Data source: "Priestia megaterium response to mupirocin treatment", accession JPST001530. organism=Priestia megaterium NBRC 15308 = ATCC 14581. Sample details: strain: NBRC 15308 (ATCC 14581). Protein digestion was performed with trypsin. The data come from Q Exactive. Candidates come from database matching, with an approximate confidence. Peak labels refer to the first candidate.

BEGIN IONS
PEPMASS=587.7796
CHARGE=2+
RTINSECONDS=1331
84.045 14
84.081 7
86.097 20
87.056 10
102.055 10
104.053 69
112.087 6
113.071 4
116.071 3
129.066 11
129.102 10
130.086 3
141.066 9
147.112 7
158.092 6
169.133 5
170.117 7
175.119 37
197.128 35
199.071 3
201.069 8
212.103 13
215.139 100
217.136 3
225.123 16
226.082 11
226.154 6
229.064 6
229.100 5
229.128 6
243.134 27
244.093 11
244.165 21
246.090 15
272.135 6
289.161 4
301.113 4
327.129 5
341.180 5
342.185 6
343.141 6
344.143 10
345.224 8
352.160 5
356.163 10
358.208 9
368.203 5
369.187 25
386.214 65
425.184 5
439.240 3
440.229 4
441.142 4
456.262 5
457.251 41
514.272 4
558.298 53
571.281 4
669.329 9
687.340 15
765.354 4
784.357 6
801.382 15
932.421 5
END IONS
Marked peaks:
84.05 imm. E-H2O
86.10 imm. L/I
87.06 imm. N
102.06 a1
104.05 imm. M
112.09 imm. R-NH3
158.09 y1-NH3
175.12 y1
212.10 PN internal
215.14 a2
225.12 b2-H2O
226.08 NE-H2O internal
243.13 b2
244.09 NE internal
246.09 MN internal
272.14 y2-NH3
289.16 y2
356.16 b3-H2O
368.20 y3-H2O
369.19 y3-NH3
386.21 y3
439.24 y4-H2O
440.23 y4-NH3
457.25 y4
558.30 y5
669.33 y6-H2O
687.34 y6
784.36 y7-NH3
801.38 y7
932.42 y8
Candidates, best first:
1. ELMNETAPNR [99%]
Calculated monoisotopic mass: 1173.5448 Da
Error: -0.1 ppm
Backbone bonds with an ion: 8 of 9
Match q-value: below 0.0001
Species: Priestia megaterium
Precursor neutral mass: 1173.545 Da